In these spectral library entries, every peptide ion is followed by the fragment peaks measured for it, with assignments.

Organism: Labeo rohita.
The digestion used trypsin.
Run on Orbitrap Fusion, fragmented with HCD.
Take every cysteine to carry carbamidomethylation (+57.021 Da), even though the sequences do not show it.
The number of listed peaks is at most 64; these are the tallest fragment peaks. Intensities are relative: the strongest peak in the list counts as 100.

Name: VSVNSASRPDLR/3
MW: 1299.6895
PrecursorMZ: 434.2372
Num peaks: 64
101.070 4
102.054 12
110.070 11
115.085 4
120.079 4
129.101 29
130.085 13
133.042 4
136.074 15
141.101 11
143.116 24
147.111 26
159.111 26 a(2)
169.095 7 b(2)-H2O
173.127 18
173.473 7
175.117 20 y(1)
187.106 15 b(2)
193.095 4
200.137 9
201.121 5
204.132 6
214.153 5
218.148 15
228.132 6
234.142 4
244.163 13
252.105 5
260.195 8
266.117 6
271.174 5 y(2)-NH3
274.186 4
288.200 100 y(2)
329.089 8
349.187 15
359.173 4
363.139 6
381.149 5
428.256 4
451.244 6 y(8)++
462.271 4
477.180 19
495.190 7
499.750 5 y(9)-NH3++
500.272 6
508.263 20 y(9)++
557.797 17 y(10)++
576.247 7
577.243 4
581.284 4
594.259 4
601.312 50 y(11)++
606.257 4
614.285 4
665.322 8
697.352 4
726.380 7 y(6)-NH3
728.325 13
768.388 5
797.416 4 y(7)-NH3
827.392 18
884.442 4 y(8)-NH3
914.423 39
998.485 4 y(9)-NH3
Probability correct: 99%

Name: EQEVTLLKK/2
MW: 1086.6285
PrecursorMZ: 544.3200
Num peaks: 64
102.054 9 a(1)
120.080 15
129.065 22
129.101 34 y(1)-H2O
130.085 10 y(1)-NH3
143.117 12
147.075 7
147.111 23 y(1)
171.112 7
173.474 28
175.117 13
185.163 88
186.086 6
201.122 6
212.101 14
213.158 55
240.096 54 b(2)-H2O
241.080 8 b(2)-NH3
242.184 8
258.106 11 b(2)
272.169 19
275.169 10
275.206 24 y(2)
284.195 35
296.195 6
343.206 23
346.207 12
352.112 9
369.138 36 b(3)-H2O
388.289 12 y(3)
406.763 9 y(7)-H2O++
423.186 6
442.647 7
451.656 11
458.232 11
468.205 6 b(4)-H2O
470.792 6 y(8)-H2O++
471.289 9
475.247 7
484.317 6
493.156 6
493.656 7
501.372 14 y(4)
505.671 6
514.677 17
526.308 6
526.800 17
535.190 8
535.313 41 precursor-H2O++
551.241 11
569.251 10 b(5)-H2O
600.292 6
602.420 41 y(5)
603.305 20
701.487 29 y(6)
704.352 55
745.186 6
803.419 22
804.405 10
812.523 9 y(7)-H2O
830.529 40 y(7)
874.455 100
941.546 7
973.521 11
Probability correct: 99%

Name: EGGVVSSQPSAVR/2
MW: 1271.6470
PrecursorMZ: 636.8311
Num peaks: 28
106.875 5
110.070 5
123.579 6
127.085 9
129.101 23
131.529 7
136.074 6
146.661 58
146.681 15
173.125 9
173.475 66
175.118 15 y(1)
198.085 8
201.120 10
244.090 24 b(3)
257.356 8
297.153 54
315.164 26 a(4)
325.148 19 b(4)-H2O
343.158 30 b(4)
529.305 49 y(5)
584.291 15
657.361 11 y(6)
680.331 10
744.393 31 y(7)
831.423 100 y(8)
930.493 80 y(9)
957.405 23
Probability correct: 99%

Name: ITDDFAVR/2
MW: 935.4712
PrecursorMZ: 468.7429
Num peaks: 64
110.070 8
120.080 47 imm F
129.101 11
130.085 4
136.075 8
142.121 14
147.112 5
152.106 5
158.091 8 y(1)-NH3
159.112 5
169.132 5
173.463 7
173.482 9
175.118 49 y(1)
183.184 4
187.143 35 a(2)
189.086 5 internal TD-CO
191.116 5 internal FA-CO
197.127 9 b(2)-H2O
199.070 4 internal TD-H2O
199.179 4
209.101 4
211.179 5
215.137 26 b(2)
217.080 4 internal TD
219.111 4 internal FA
228.158 4
257.159 6 y(2)-NH3
267.147 6
274.185 5 y(2)
305.158 7
322.185 14
332.106 4 internal TDD
344.156 4
345.222 9 y(3)
346.149 5
361.180 9
362.200 6
378.127 5 internal DDF
449.164 5 internal DDFA
452.226 5
460.245 4
474.264 4
492.289 38 y(4)
494.232 5
498.263 10
509.268 8
517.268 24
555.228 7
569.299 20
570.291 7
573.235 6
588.305 15
593.294 4
607.314 35 y(5)
654.294 7
672.305 9
695.368 8
722.339 78 y(6)
735.370 9
779.362 5
805.374 5 y(7)-H2O
823.385 100 y(7)
833.371 6
Probability correct: 99%